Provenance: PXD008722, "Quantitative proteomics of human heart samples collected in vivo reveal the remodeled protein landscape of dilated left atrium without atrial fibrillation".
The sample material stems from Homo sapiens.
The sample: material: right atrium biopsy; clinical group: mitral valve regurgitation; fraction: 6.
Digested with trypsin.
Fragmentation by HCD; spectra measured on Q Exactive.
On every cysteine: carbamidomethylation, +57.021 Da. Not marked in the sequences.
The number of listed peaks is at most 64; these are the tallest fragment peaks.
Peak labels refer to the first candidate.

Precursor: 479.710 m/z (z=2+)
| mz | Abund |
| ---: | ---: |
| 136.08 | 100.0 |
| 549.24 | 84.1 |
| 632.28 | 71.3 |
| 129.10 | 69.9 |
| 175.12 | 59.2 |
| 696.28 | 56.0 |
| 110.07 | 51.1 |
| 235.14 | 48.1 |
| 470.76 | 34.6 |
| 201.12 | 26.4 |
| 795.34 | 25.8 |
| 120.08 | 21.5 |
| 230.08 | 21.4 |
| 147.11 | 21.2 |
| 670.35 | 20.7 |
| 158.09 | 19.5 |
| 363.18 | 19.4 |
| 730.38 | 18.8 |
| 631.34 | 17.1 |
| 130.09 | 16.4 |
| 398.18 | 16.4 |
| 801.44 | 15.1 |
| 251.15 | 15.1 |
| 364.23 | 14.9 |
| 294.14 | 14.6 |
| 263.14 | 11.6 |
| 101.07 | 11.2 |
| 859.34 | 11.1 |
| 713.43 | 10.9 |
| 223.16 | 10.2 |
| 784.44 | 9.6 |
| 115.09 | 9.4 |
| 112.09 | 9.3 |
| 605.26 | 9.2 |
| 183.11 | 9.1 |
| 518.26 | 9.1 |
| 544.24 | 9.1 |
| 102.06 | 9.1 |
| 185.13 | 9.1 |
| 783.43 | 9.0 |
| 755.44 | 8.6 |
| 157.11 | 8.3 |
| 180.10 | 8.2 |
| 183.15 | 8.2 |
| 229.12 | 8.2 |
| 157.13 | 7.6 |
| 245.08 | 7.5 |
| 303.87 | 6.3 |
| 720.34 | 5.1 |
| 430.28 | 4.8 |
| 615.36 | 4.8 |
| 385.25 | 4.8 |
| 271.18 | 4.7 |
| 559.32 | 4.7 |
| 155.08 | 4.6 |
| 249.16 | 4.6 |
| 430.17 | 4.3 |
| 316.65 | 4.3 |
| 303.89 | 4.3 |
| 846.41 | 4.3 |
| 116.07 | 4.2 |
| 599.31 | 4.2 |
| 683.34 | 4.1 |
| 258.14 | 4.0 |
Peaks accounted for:
* 175.12 = y1
* 363.18 = y3
* 549.24 = y5
* 696.28 = y6
* 859.34 = y7
* 430.17 = y7++
* 263.14 = b2
* 157.11 = y1-H2O
* 158.09 = y1-NH3
* 632.28 = y6-CH4SO
* 795.34 = y7-CH4SO
* 398.18 = y7-CH4SO++
* 235.14 = a2
* 102.06 = Imm-E
* 112.09 = Imm-R-NH3
* 136.08 = Imm-Y
Possible peptides: {"VYM[+15.9949]GEMGR": "99%"}
PTMs: oxidation on M3
Cleavages seen: 5 of 7
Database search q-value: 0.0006
Protein match: NADPH--cytochrome P450 reductase (POR, P16435)
Location: 258-265
Observed mass: 957.405 Da
Residues whose order the peaks leave open: G4-E5, M6-G7
Probably mixed in: RLEEAALR/2 at m/z 479.28, with y4 430.28, y5 559.32, b5 599.31, b6 670.35, b7 783.43, y7 801.44